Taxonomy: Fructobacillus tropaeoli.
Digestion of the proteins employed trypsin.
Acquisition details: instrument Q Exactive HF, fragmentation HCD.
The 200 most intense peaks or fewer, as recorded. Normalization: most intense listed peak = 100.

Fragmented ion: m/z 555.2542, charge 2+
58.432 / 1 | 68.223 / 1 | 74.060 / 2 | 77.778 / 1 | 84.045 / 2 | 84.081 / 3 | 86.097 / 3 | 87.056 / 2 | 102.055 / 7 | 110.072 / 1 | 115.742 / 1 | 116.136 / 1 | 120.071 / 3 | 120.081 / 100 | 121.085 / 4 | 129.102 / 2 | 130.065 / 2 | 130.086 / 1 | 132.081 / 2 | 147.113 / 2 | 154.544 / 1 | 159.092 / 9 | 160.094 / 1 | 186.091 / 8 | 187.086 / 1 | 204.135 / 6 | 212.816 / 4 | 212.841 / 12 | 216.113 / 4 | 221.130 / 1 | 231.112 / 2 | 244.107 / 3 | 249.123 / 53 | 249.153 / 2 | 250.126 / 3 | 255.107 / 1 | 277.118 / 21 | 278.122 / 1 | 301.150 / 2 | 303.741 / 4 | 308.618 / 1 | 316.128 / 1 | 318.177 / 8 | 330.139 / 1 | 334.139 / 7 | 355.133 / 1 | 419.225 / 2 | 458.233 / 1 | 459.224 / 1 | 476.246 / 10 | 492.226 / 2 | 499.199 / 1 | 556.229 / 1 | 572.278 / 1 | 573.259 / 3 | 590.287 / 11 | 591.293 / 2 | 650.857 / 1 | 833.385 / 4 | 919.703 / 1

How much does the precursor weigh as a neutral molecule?
The m/z less the proton mass (1.00728), all multiplied by 2, is 1108.494 Da.

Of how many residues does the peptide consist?
Its length is 10 residues.

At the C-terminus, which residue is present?
Lysine, K.

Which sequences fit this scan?
1) FEGWNGTNGK (confidence 99%)

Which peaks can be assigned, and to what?
147.113 y1, 204.135 y2, 318.177 y3, 419.225 y4, 476.246 y5, 590.287 y6, 833.385 y8, 277.118 b2, 334.139 b3, 129.102 y1-H2O, 130.086 y1-NH3, 301.150 y3-NH3, 458.233 y5-H2O, 459.224 y5-NH3, 572.278 y6-H2O, 573.259 y6-NH3, 316.128 b3-H2O, 249.123 a2, 216.113 int. GW-CO, 244.107 int. GW, 330.139 int. GTNG, 74.060 T immonium, 84.045 E-H2O immonium, 84.081 K-NH3 immonium, 87.056 N immonium, 102.055 E immonium, 120.081 F immonium, 159.092 W immonium, 121.085 F immonium isotope, 160.094 W immonium isotope, 250.126 a2 isotope, 278.122 b2 isotope, 591.293 y6 isotope

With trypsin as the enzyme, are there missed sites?
None were missed.

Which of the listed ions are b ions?
b2 and b3.

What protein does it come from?
Periplasmic component (OppA) (R53137_KAKDMLNK_01432, A0ABM9N0L3), residues 215 to 224; number of other genes with the same peptide: 1.

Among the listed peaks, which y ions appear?
y1, y2, y3, y4, y5, y6 and y8.